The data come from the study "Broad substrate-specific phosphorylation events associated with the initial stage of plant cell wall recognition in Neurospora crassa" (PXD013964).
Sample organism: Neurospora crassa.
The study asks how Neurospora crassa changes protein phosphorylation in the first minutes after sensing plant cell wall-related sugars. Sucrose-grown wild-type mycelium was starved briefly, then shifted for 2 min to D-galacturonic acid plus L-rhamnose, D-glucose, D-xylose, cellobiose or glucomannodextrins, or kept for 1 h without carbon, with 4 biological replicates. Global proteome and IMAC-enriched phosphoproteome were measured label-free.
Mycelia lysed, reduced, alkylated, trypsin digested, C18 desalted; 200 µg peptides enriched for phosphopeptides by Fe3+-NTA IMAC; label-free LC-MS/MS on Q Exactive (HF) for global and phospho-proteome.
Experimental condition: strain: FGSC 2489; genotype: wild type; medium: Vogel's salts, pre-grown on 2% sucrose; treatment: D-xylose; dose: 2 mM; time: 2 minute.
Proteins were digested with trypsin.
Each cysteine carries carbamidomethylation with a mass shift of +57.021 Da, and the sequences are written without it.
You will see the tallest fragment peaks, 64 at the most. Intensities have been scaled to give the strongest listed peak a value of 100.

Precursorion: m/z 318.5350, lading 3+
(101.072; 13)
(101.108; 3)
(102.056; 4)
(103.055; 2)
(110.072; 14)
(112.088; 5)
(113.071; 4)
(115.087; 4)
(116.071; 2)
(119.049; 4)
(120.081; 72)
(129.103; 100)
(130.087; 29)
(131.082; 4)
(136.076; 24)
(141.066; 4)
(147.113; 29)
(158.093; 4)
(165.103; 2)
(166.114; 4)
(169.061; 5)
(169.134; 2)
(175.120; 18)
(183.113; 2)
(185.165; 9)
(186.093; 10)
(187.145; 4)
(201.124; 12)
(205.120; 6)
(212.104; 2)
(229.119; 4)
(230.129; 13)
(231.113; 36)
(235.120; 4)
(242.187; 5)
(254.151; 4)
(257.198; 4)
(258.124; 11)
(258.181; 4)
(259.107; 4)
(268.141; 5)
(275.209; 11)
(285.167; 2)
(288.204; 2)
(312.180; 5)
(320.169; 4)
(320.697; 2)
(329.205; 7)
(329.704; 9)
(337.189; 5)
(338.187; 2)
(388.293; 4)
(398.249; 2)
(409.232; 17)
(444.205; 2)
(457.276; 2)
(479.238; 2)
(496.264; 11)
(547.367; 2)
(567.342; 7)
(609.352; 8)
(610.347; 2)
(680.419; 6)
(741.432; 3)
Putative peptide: VLQRPNVK [good, 90%]
Error: +1.4 ppm
Explained intensity: 32%
Bond coverage: 3 of 7
Source protein: Thiamine thiazole synthase (NCU06110, Q1K6I4)
Fragment ions: imm(Q) at 101.072, imm(K) at 101.108, imm(R-NH3) at 112.088, y(1)-H2O at 129.103, y(1)-NH3 at 130.087, y(1) at 147.113, a(2) at 185.165, y(4) at 457.276, y(6) at 741.432